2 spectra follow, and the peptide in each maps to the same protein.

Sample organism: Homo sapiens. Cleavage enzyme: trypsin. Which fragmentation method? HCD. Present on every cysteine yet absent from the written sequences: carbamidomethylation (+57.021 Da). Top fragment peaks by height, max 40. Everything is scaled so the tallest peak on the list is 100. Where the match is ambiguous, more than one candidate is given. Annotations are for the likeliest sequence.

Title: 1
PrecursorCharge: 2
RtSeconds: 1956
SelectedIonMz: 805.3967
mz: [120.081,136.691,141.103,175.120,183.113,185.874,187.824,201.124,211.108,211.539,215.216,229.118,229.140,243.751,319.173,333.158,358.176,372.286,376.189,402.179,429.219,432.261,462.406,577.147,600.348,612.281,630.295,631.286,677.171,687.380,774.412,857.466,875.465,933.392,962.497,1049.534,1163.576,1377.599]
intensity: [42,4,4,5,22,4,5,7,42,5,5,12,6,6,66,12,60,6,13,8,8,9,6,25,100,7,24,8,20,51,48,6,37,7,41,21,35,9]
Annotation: imm. F 120.081 | y1 175.120 | a2 201.124 | b2-H2O 211.108 | b2 229.118 | y3 319.173 | internal FAN 333.158 | b3-H2O 358.176 | b3 376.189 | b4-H2O 429.219 | y4 432.261 | y6 600.348 | b6-H2O 630.295 | b6-NH3 631.286 | y7 687.380 | y8 774.412 | y9-H2O 857.466 | y9 875.465 | y10 962.497 | y11 1049.534 | y12 1163.576
Candidate sequences:
#1 [+42.0106]-SVFANSSTSSPALGSR (confidence 99%)

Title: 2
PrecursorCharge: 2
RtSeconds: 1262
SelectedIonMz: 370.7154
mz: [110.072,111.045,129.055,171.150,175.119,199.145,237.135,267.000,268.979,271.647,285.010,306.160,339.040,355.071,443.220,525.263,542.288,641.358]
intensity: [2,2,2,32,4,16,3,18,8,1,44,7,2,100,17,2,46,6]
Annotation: imm. H 110.072 | a2 171.150 | y1 175.119 | b2 199.145 | internal VH 237.135 | y4 2+ 271.647 | y2 306.160 | y3 443.220 | y4-NH3 525.263 | y4 542.288 | y5 641.358
Candidate sequences:
#1 VVVHMR (confidence 99%)

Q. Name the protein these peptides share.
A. ATPase PAAT (PAAT, Q9H8K7).

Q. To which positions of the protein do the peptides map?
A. VVVHMR (162-167), SVFANSSTSSPALGSR (168-183).

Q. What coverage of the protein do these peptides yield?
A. 5% of the sequence (22 out of 445 residues).